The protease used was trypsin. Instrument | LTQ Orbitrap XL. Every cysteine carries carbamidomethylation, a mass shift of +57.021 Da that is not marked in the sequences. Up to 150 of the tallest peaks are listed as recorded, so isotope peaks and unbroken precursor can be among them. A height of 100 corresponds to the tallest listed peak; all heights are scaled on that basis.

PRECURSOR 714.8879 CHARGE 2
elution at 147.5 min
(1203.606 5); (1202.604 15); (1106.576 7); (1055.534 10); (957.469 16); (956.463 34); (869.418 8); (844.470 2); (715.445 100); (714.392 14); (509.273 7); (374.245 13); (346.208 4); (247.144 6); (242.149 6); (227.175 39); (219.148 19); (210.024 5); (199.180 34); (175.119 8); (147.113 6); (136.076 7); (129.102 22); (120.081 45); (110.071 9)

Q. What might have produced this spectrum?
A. LLFVSSSSVYAQK (confidence 99%)

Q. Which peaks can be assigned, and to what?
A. y1 = 147.113 | y3 = 346.208 | y4 = 509.273 | y9 = 956.463 | y10 = 1055.534 | y11 = 1202.604 | b2 = 227.175 | b3 = 374.245 | y1-H2O = 129.102 | a2 = 199.180 | internal FV-CO = 219.148 | internal FV = 247.144 | F immonium = 120.081 | Y immonium = 136.076 | y9 M+1 = 957.469 | y11 M+1 = 1203.606

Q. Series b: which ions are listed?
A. b2 and b3.